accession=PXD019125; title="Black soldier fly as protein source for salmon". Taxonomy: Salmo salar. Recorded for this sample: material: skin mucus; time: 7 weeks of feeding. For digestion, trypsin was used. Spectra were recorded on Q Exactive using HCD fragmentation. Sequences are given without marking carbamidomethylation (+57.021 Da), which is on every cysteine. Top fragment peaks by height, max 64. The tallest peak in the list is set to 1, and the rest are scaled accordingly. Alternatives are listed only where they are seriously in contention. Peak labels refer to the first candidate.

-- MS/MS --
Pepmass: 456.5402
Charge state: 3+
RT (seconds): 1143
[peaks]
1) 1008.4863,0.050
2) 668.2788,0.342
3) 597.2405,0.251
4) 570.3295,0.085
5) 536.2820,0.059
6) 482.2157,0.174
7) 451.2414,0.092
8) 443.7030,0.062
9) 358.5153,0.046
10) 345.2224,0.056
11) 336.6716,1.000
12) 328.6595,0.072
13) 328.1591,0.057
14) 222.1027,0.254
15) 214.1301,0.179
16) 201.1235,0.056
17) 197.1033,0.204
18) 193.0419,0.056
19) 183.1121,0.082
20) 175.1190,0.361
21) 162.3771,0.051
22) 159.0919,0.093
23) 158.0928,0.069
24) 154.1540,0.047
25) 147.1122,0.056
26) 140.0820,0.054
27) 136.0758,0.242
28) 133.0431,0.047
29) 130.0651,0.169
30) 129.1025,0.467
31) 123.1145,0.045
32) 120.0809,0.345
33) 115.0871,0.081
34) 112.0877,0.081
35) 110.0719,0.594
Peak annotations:
  175.1190 y1
  482.2157 y3
  597.2405 y4
  668.2788 y5
  214.1301 b2
  443.7030 b7++
  158.0928 y1-NH3
  197.1033 b2-NH3
  110.0719 immonium H
  112.0877 immonium R-NH3
  120.0809 immonium F
  133.0431 immonium C(cam)
  136.0758 immonium Y
  159.0919 immonium W
Candidate: GRYWHADCFR, probability 0.99
Modified residues: only the fixed ones
Formula: C61H82N20O15S
Monoisotopic mass: 1366.5989 Da
Precursor error: -0.1 ppm
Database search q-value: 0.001
Neutral mass: 1366.599 Da